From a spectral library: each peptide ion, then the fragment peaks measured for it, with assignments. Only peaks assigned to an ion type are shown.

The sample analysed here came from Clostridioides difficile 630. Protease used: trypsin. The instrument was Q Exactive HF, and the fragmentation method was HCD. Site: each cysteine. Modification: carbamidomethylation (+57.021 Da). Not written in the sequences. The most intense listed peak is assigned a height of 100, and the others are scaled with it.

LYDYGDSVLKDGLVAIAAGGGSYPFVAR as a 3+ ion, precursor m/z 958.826
120.081 : 3 [immonium F]
136.076 : 24 [immonium Y]
157.134 : 8 [internal AI-CO]
175.119 : 10 [y(1)]
185.129 : 9 [internal AI]
246.156 : 8 [y(2)]
249.160 : 15 [a(2)]
256.166 : 6 [internal AIA]
277.154 : 3 [b(2)]
286.141 : 8 [internal DGL]
392.181 : 17 [b(3)]
414.236 : 4 [internal LKDG]
572.319 : 9 [y(5)-NH3]
589.345 : 27 [y(5)]
752.407 : 12 [y(6)]
839.449 : 10 [y(7)]
895.389 : 4 [b(8)-H2O]
896.462 : 21 [y(8)]
913.397 : 3 [b(8)]
953.484 : 46 [y(9)]
1010.505 : 100 [y(10)]
1081.545 : 50 [y(11)]
1152.581 : 42 [y(12)]
1160.614 : 8 [y(24) 2+]
1265.661 : 10 [y(13)]
1326.621 : 8 [b(12)]
1336.698 : 4 [y(14)]
1439.688 : 4 [b(13)]
1609.810 : 4 [b(15)]
Est. probability: 99%